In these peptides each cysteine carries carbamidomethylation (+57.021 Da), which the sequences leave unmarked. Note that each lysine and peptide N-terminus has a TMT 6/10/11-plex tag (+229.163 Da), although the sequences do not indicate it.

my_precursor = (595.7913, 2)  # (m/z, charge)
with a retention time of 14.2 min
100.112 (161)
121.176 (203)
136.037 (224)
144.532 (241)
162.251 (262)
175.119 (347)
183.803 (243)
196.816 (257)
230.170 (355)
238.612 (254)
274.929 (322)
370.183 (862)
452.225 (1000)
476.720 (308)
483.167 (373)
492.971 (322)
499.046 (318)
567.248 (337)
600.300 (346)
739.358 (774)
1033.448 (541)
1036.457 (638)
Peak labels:
175.12 → y1
230.17 → tag ion
370.18 → b5++
452.23 → y3
567.25 → y4
739.36 → b5
Proposed sequence: GHAEDYNR, probability 0.90
Modified residues: only the fixed ones
Formula: C47[13C]4H76N15[15N]O17
Precursor error: +0.1 ppm
Cleavages seen: 3 of 7
Protein's organism: Felis catus

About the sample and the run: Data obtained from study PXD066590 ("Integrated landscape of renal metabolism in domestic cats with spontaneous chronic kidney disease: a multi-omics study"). The biological source of the sample is Felis catus. The sample: material: kidney medulla. Digestion was done with trypsin. Run on Orbitrap Fusion Lumos.